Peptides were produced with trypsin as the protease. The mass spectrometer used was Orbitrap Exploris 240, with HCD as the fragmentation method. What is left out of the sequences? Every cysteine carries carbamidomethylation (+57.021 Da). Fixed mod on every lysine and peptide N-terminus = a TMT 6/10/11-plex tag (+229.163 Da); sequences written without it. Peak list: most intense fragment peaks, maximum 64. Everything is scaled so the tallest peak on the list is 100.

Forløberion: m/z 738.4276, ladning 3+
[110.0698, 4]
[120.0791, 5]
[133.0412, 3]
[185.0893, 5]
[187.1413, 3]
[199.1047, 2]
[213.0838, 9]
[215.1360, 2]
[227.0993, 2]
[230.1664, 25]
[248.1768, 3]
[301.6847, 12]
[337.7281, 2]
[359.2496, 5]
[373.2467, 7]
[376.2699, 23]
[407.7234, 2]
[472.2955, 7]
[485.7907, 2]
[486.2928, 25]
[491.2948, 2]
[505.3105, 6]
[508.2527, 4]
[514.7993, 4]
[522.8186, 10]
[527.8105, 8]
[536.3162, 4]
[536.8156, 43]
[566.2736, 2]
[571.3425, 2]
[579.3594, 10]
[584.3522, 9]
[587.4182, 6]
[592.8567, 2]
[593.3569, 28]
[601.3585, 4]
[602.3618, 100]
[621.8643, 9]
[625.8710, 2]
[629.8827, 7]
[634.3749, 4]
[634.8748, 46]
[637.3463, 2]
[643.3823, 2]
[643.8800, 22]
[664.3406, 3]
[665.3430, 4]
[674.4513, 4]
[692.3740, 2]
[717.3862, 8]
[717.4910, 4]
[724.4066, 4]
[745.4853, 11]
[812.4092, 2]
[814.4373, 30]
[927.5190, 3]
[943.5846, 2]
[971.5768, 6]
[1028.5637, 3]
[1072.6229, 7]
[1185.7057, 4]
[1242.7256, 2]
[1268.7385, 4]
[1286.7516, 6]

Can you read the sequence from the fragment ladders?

Charge 3+ and m/z 738.4276 put the neutral mass of the precursor at 2212.261 Da.

y ladder, starting at 19.018 for water plus a proton, read from the C-terminus:
y1 376.2699: +357.2521 = K(+229.16)
y2 505.3105: +129.0406 = E
y3 602.3618: +97.0513 = P
y4 717.3862: +115.0244 = D
y5 814.4373: +97.0511 = P
y6 927.5190: +113.0817 = L/I
y7 1028.5637: +101.0447 = T
Step from the last y ion to MH+: 1184.70 = an open gap

b ions, from the N-terminus, starting at a proton (1.007):
b1 587.4182: +586.4109 = K(+229.16) with the terminal +229.16
b2 674.4513: +87.0331 = S
b3 745.4853: +71.0340 = A
b5 971.5768: +226.0915 = tentatively E + P, order unknown
b6 1072.6229: +101.0461 = T
b7 1185.7057: +113.0828 = L/I
b8 1286.7516: +101.0459 = T

Partial sequence: KSA<226.0915>TLTLPDPEK. L is written for L/I.

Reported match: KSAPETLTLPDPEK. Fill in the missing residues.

226.0915 Da is PE, whose residues add up to 226.095.
Total: 2212.292 Da calculated, 2212.261 Da from the precursor.

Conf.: secure
What each peak is: y3 (602.3618), b8-H2O(2+) (634.8748), b6(2+) (536.8156), y5 (814.4373), b7(2+) (593.3569), b5(2+) (486.2928), cleaved tag (230.1664), y1 (376.2699), b8(2+) (643.8800), y3(2+) (301.6847), b3 (745.4853), y3-H2O (584.3522), int PD (213.0838), y4 (717.3862), b6-H2O(2+) (527.8105), b3(2+) (373.2467), b6 (1072.6229), y2 (505.3105), b1 (587.4182), b8 (1286.7516), b5 (971.5768), int PD-CO (185.0893), b2 (674.4513), b7 (1185.7057), b8-H2O (1268.7385), a3 (717.4910), int TL-CO (187.1413), y7 (1028.5637), y6 (927.5190), y5(2+) (407.7234), a5 (943.5846), int PE (227.0993), b2(2+) (337.7281), int PE-CO (199.1047), int TL (215.1360)